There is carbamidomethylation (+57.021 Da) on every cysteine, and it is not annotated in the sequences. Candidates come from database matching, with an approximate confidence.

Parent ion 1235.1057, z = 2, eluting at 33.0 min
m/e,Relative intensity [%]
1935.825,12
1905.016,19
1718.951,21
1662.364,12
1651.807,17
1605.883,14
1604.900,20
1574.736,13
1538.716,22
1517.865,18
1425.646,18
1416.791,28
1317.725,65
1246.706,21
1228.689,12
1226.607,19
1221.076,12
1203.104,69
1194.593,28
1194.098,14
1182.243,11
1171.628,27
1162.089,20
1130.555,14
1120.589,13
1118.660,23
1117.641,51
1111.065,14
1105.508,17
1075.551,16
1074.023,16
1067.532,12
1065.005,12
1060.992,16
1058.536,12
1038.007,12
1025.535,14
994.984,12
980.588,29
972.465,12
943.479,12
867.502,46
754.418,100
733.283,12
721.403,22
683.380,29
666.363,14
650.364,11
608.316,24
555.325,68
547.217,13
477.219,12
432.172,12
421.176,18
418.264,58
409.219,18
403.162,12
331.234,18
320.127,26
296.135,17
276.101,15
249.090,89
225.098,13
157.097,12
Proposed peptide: M[+15.9949]TATGSGENSTVAEHLIAQHSAIK
ID confidence: 99%
Formula: C102H169N31O38S | Mass error: +0.1 ppm | Protein: COP9 signalosome complex subunit 6 (COPS6, Q7L5N1) | Position in protein: 206-229 | Protein's organism: Homo sapiens | Neutral mass: 2468.197 Da | Residues the ladder does not order: M1-T2, G5-T11, I23-K24
Peak labels:
y3: 331.234
y4: 418.264
y5: 555.325
y6: 683.380
y7: 754.418
y8: 867.502
y9: 980.588
y10: 1117.641
y11: 1246.706
y12: 1317.725
y13: 1416.791
y21^2: 1075.551
y22^2: 1111.065
b2: 249.090
b3: 320.127
b4: 421.176
b22^2: 1105.508
y6-NH3: 666.363
y11-H2O: 1228.689
y12-H2O^2: 650.364
b4-H2O: 403.162
b6-H2O: 547.217
b8-H2O: 733.283
b16-CH4SO: 1538.716
b21-H2O^2: 1060.992
parent-CH4SO^2: 1203.104
parent-NH3^2: 1226.607
int(HS): 225.098
int(HSA): 296.135
int(HSAI): 409.219
int(ENST): 432.172

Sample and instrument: The material is from Homo sapiens. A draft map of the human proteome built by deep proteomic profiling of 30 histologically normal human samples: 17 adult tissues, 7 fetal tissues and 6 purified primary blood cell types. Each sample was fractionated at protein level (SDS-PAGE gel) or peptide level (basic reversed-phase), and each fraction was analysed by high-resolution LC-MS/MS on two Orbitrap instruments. Conditions of this sample: clinical group: histologically normal; time: fetal; material: heart; extract: basic reversed-phase peptide fractionation; method: basic reversed-phase fractionation, LTQ Orbitrap Elite; fraction: 04. The protein sample was treated with trypsin for digestion. Method used for fragmentation: HCD.